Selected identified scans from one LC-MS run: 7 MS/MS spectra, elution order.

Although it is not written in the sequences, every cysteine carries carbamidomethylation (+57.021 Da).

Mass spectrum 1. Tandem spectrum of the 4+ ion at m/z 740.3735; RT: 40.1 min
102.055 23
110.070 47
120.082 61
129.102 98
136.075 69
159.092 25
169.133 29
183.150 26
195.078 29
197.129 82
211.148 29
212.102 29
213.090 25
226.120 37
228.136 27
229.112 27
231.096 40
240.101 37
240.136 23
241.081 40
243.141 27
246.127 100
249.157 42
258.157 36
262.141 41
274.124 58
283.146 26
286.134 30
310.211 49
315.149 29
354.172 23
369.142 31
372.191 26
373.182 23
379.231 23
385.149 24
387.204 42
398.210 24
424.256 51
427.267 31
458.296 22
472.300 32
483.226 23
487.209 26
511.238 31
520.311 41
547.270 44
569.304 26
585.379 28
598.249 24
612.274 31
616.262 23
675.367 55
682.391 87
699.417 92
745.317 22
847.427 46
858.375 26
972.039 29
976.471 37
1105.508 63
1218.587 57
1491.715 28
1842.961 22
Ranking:
1. KFPVLNPATEEQICLIEEGDKADVDK (prob. 90%)
Modified residues: only the fixed ones; Mass error: -1.5 ppm; Bonds covered: 11 of 25; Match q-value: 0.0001
Labelled peaks:
102.055 23 imm(E)
110.070 47 n/a
120.082 61 imm(F)
129.102 98 y1-H2O
136.075 69 n/a
159.092 25 n/a
169.133 29 n/a
183.150 26 n/a
195.078 29 n/a
197.129 82 n/a
211.148 29 n/a
212.102 29 n/a
213.090 25 n/a
226.120 37 n/a
228.136 27 b4-NH3^2+
229.112 27 n/a
231.096 40 n/a
240.101 37 n/a
240.136 23 n/a
241.081 40 n/a
243.141 27 n/a
246.127 100 n/a
249.157 42 n/a
258.157 36 b2-H2O
262.141 41 y2
274.124 58 n/a
283.146 26 y8^3+
286.134 30 n/a
310.211 49 n/a
315.149 29 n/a
354.172 23 n/a
369.142 31 n/a
372.191 26 internal-GDKA
373.182 23 n/a
379.231 23 n/a
385.149 24 n/a
387.204 42 n/a
398.210 24 n/a
424.256 51 internal-PVLN
427.267 31 n/a
458.296 22 n/a
472.300 32 b4
483.226 23 n/a
487.209 26 n/a
511.238 31 n/a
520.311 41 n/a
547.270 44 y5
569.304 26 n/a
585.379 28 b5
598.249 24 n/a
612.274 31 n/a
616.262 23 n/a
675.367 55 y6
682.391 87 b6-NH3
699.417 92 b6
745.317 22 n/a
847.427 46 y8
858.375 26 n/a
972.039 29 n/a
976.471 37 y9
1105.508 63 y10
1218.587 57 y11
1491.715 28 y13
1842.961 22 n/a

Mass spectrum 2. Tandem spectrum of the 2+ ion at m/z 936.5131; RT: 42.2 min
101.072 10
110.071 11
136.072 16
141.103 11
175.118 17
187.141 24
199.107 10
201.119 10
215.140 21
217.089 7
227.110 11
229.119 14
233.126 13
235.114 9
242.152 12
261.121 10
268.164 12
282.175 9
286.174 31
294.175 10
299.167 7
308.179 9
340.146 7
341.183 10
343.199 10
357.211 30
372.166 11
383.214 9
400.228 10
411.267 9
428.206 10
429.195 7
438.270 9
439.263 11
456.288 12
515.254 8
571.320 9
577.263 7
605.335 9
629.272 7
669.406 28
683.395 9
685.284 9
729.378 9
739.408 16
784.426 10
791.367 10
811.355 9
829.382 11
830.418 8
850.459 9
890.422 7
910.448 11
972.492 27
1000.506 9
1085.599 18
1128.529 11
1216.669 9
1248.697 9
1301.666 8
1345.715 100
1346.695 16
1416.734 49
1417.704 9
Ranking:
1. TLAAVAPYLSTDNVPLAR (prob. 99%)
Modified residues: none; Mass error: -1.9 ppm; Bonds covered: 11 of 17; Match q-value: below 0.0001
Labelled peaks:
101.072 10 n/a
110.071 11 n/a
136.072 16 n/a
141.103 11 n/a
175.118 17 y1
187.141 24 a2
199.107 10 n/a
201.119 10 n/a
215.140 21 b2
217.089 7 n/a
227.110 11 n/a
229.119 14 n/a
233.126 13 internal-PY-CO
235.114 9 n/a
242.152 12 n/a
261.121 10 internal-PY
268.164 12 b3-H2O
282.175 9 n/a
286.174 31 b3
294.175 10 n/a
299.167 7 n/a
308.179 9 n/a
340.146 7 n/a
341.183 10 n/a
343.199 10 n/a
357.211 30 b4
372.166 11 n/a
383.214 9 n/a
400.228 10 n/a
411.267 9 n/a
428.206 10 n/a
429.195 7 n/a
438.270 9 b5-H2O
439.263 11 y4-NH3
456.288 12 b5
515.254 8 n/a
571.320 9 n/a
577.263 7 n/a
605.335 9 n/a
629.272 7 n/a
669.406 28 y6
683.395 9 n/a
685.284 9 n/a
729.378 9 n/a
739.408 16 n/a
784.426 10 y7
791.367 10 n/a
811.355 9 n/a
829.382 11 n/a
830.418 8 n/a
850.459 9 n/a
890.422 7 n/a
910.448 11 n/a
972.492 27 y9
1000.506 9 n/a
1085.599 18 y10
1128.529 11 n/a
1216.669 9 n/a
1248.697 9 n/a
1301.666 8 n/a
1345.715 100 y12
1346.695 16 n/a
1416.734 49 b14
1417.704 9 n/a

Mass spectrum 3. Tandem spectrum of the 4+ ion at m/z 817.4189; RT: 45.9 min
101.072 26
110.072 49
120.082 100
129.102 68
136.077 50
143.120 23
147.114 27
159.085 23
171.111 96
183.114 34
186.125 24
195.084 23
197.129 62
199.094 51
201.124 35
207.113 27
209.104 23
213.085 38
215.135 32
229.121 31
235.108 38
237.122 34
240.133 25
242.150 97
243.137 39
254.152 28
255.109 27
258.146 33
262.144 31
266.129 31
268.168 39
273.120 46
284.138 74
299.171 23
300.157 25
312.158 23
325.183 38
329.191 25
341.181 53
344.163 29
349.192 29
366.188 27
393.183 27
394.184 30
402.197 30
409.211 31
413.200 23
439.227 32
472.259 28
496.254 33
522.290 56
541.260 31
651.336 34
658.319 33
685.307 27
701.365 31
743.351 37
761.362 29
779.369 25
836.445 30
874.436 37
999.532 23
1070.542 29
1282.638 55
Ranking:
1. LGALSGAGALGLATYGAHGAQFPDAYGKELFDK (prob. 90%)
Modified residues: none; Mass error: +1.7 ppm; Bonds covered: 12 of 32; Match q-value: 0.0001
Labelled peaks:
101.072 26 imm(Q)
110.072 49 imm(H)
120.082 100 imm(F)
129.102 68 y1-H2O
136.077 50 imm(Y)
143.120 23 a2
147.114 27 y1
159.085 23 n/a
171.111 96 b2
183.114 34 n/a
186.125 24 n/a
195.084 23 n/a
197.129 62 n/a
199.094 51 n/a
201.124 35 n/a
207.113 27 n/a
209.104 23 n/a
213.085 38 n/a
215.135 32 n/a
229.121 31 n/a
235.108 38 n/a
237.122 34 n/a
240.133 25 internal-LSG-H2O
242.150 97 b3
243.137 39 n/a
254.152 28 n/a
255.109 27 n/a
258.146 33 internal-LSG
262.144 31 y2
266.129 31 n/a
268.168 39 n/a
273.120 46 internal-SGAG
284.138 74 n/a
299.171 23 internal-GALG
300.157 25 n/a
312.158 23 n/a
325.183 38 n/a
329.191 25 n/a
341.181 53 n/a
344.163 29 n/a
349.192 29 n/a
366.188 27 n/a
393.183 27 n/a
394.184 30 internal-HGAQ
402.197 30 n/a
409.211 31 y3
413.200 23 n/a
439.227 32 n/a
472.259 28 n/a
496.254 33 n/a
522.290 56 y4
541.260 31 n/a
651.336 34 y5
658.319 33 n/a
685.307 27 n/a
701.365 31 n/a
743.351 37 n/a
761.362 29 n/a
779.369 25 y13^2+
836.445 30 y7
874.436 37 n/a
999.532 23 y8
1070.542 29 y9
1282.638 55 y11

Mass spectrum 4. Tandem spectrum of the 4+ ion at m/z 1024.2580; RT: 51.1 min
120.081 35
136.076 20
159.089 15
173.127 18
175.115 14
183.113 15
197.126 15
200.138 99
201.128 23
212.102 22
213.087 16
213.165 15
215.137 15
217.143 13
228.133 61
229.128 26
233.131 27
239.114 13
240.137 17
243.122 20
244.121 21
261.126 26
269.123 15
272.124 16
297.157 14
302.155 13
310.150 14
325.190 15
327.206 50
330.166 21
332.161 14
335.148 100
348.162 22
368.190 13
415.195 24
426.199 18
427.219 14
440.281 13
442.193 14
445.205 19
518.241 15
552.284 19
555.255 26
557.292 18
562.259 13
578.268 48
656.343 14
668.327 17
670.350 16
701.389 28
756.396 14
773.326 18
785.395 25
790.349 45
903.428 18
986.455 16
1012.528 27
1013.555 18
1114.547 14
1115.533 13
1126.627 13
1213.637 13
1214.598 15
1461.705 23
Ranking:
1. NIVLEEGKEILVGDVGQTVEDPYATFVQM[Oxidation]LPDKDCR (prob. 90%)
Modified residues: oxidation on M29; Mass error: +0.1 ppm; Bonds covered: 9 of 35; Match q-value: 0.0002
Labelled peaks:
120.081 35 imm(F)
136.076 20 imm(Y)
159.089 15 n/a
173.127 18 n/a
175.115 14 n/a
183.113 15 n/a
197.126 15 n/a
200.138 99 a2
201.128 23 n/a
212.102 22 n/a
213.087 16 n/a
213.165 15 n/a
215.137 15 n/a
217.143 13 n/a
228.133 61 b2
229.128 26 n/a
233.131 27 n/a
239.114 13 n/a
240.137 17 n/a
243.122 20 n/a
244.121 21 n/a
261.126 26 n/a
269.123 15 n/a
272.124 16 internal-VGD
297.157 14 n/a
302.155 13 n/a
310.150 14 n/a
325.190 15 n/a
327.206 50 b3
330.166 21 internal-TVE
332.161 14 internal-PYA
335.148 100 y2
348.162 22 n/a
368.190 13 n/a
415.195 24 n/a
426.199 18 n/a
427.219 14 n/a
440.281 13 b4
442.193 14 n/a
445.205 19 n/a
518.241 15 n/a
552.284 19 n/a
555.255 26 n/a
557.292 18 n/a
562.259 13 n/a
578.268 48 y4
656.343 14 n/a
668.327 17 n/a
670.350 16 n/a
701.389 28 n/a
756.396 14 n/a
773.326 18 y6-NH3
785.395 25 n/a
790.349 45 y6
903.428 18 y7
986.455 16 y16^2+
1012.528 27 b9
1013.555 18 n/a
1114.547 14 n/a
1115.533 13 n/a
1126.627 13 n/a
1213.637 13 n/a
1214.598 15 n/a
1461.705 23 y12-CH4SO

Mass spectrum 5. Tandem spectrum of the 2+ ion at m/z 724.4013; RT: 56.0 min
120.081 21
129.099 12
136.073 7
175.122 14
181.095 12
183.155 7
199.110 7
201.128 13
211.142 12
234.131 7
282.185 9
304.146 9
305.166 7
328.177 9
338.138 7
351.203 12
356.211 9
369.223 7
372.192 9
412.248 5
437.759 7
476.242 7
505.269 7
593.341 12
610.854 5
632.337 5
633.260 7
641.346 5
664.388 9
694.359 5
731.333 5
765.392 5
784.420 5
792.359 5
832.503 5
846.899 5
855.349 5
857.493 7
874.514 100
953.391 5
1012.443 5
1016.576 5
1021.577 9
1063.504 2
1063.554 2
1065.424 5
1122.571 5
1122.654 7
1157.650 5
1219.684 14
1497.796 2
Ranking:
1. DIPTFPLASAFIR (prob. 90%)
Modified residues: none; Mass error: +0.7 ppm; Bonds covered: 5 of 12; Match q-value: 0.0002
Labelled peaks:
120.081 21 imm(F)
129.099 12 n/a
136.073 7 n/a
175.122 14 n/a
181.095 12 n/a
183.155 7 n/a
199.110 7 n/a
201.128 13 n/a
211.142 12 n/a
234.131 7 n/a
282.185 9 n/a
304.146 9 n/a
305.166 7 n/a
328.177 9 n/a
338.138 7 n/a
351.203 12 n/a
356.211 9 n/a
369.223 7 n/a
372.192 9 n/a
412.248 5 n/a
437.759 7 y8^2+
476.242 7 n/a
505.269 7 n/a
593.341 12 y5
610.854 5 n/a
632.337 5 n/a
633.260 7 n/a
641.346 5 n/a
664.388 9 y6
694.359 5 n/a
731.333 5 n/a
765.392 5 n/a
784.420 5 b7
792.359 5 n/a
832.503 5 n/a
846.899 5 n/a
855.349 5 n/a
857.493 7 y8-NH3
874.514 100 y8
953.391 5 n/a
1012.443 5 n/a
1016.576 5 n/a
1021.577 9 y9
1063.504 2 n/a
1063.554 2 n/a
1065.424 5 n/a
1122.571 5 n/a
1122.654 7 n/a
1157.650 5 n/a
1219.684 14 y11
1497.796 2 n/a

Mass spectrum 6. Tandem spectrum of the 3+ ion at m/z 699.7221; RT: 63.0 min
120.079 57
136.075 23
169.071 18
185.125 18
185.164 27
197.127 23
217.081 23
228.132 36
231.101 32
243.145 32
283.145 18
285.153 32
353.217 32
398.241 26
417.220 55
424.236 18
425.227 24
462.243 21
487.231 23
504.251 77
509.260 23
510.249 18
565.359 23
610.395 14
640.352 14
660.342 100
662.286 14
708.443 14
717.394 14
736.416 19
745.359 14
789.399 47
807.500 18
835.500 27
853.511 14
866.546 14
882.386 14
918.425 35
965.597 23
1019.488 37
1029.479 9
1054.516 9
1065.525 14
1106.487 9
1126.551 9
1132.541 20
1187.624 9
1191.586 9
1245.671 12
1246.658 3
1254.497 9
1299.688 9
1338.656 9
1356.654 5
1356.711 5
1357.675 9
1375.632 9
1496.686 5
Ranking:
1. VLIGNLLELLTEEGVSGQGR (prob. 90%)
Modified residues: none; Mass error: -1.6 ppm; Bonds covered: 8 of 19; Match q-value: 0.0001
Labelled peaks:
120.079 57 n/a
136.075 23 n/a
169.071 18 n/a
185.125 18 n/a
185.164 27 a2
197.127 23 n/a
217.081 23 n/a
228.132 36 internal-NL
231.101 32 n/a
243.145 32 n/a
283.145 18 n/a
285.153 32 internal-IGN
353.217 32 n/a
398.241 26 internal-LIGN
417.220 55 y4
424.236 18 n/a
425.227 24 n/a
462.243 21 n/a
487.231 23 y5-NH3
504.251 77 y5
509.260 23 n/a
510.249 18 y10^2+
565.359 23 n/a
610.395 14 b6
640.352 14 n/a
660.342 100 y7
662.286 14 n/a
708.443 14 n/a
717.394 14 n/a
736.416 19 n/a
745.359 14 n/a
789.399 47 y8
807.500 18 n/a
835.500 27 b8-NH3
853.511 14 n/a
866.546 14 n/a
882.386 14 n/a
918.425 35 y9
965.597 23 b9
1019.488 37 y10
1029.479 9 n/a
1054.516 9 n/a
1065.525 14 n/a
1106.487 9 n/a
1126.551 9 n/a
1132.541 20 y11
1187.624 9 n/a
1191.586 9 n/a
1245.671 12 n/a
1246.658 3 n/a
1254.497 9 n/a
1299.688 9 n/a
1338.656 9 n/a
1356.654 5 y13-H2O
1356.711 5 n/a
1357.675 9 y13-NH3
1375.632 9 n/a
1496.686 5 n/a

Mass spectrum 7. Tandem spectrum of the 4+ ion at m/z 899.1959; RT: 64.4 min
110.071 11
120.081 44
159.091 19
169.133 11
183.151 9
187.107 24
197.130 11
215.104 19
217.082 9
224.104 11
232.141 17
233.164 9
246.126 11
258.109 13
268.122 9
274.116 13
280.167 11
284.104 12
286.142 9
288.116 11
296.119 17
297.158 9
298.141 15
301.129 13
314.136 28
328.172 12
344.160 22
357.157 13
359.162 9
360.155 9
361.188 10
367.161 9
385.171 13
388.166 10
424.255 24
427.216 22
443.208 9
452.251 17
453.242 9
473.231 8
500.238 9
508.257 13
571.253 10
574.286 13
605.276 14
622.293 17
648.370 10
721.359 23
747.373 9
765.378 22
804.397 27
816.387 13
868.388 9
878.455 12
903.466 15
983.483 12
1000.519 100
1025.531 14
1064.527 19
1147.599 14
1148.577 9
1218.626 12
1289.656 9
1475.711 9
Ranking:
1. DVTSWNIPSGPLPSELFLTGEAAFPVM[Oxidation]VNFEGR (prob. 90%)
Modified residues: oxidation on M27; Mass error: -0.1 ppm; Bonds covered: 9 of 32; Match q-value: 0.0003
Labelled peaks:
110.071 11 n/a
120.081 44 imm(F)
159.091 19 imm(W)
169.133 11 n/a
183.151 9 n/a
187.107 24 a2
197.130 11 n/a
215.104 19 b2
217.082 9 n/a
224.104 11 n/a
232.141 17 y2
233.164 9 n/a
246.126 11 n/a
258.109 13 internal-GEA
268.122 9 n/a
274.116 13 n/a
280.167 11 n/a
284.104 12 n/a
286.142 9 n/a
288.116 11 n/a
296.119 17 n/a
297.158 9 n/a
298.141 15 b3-H2O
301.129 13 n/a
314.136 28 internal-PSE
328.172 12 n/a
344.160 22 y3-NH3
357.157 13 n/a
359.162 9 n/a
360.155 9 n/a
361.188 10 y3
367.161 9 n/a
385.171 13 b4-H2O
388.166 10 internal-SWN
424.255 24 n/a
427.216 22 n/a
443.208 9 n/a
452.251 17 internal-PSGPL
453.242 9 n/a
473.231 8 n/a
500.238 9 n/a
508.257 13 y4
571.253 10 b5-H2O
574.286 13 internal-PSELF
605.276 14 y5-NH3
622.293 17 y5
648.370 10 n/a
721.359 23 y6
747.373 9 n/a
765.378 22 n/a
804.397 27 y7-CH4SO
816.387 13 b7
868.388 9 y7
878.455 12 n/a
903.466 15 y8-CH4SO
983.483 12 n/a
1000.519 100 y9-CH4SO
1025.531 14 n/a
1064.527 19 y9
1147.599 14 y10-CH4SO
1148.577 9 n/a
1218.626 12 y11-CH4SO
1289.656 9 n/a
1475.711 9 n/a

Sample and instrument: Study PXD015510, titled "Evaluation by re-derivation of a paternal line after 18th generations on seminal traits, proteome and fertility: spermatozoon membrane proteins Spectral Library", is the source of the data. Origin (species): Oryctolagus cuniculus cuniculus. The study asks whether 18 generations of selection for daily growth in a paternal rabbit line changed seminal traits, seminal plasma and sperm proteome, and fertility, comparing two groups re-derived from vitrified embryos. This dataset is the spectral library for spermatozoon membrane proteins, built from a pool of all membrane samples. Recorded for this sample: strain: paternal line R; material: spermatozoa. Enzyme: trypsin. The experiment used TripleTOF 5600 as its mass spectrometer.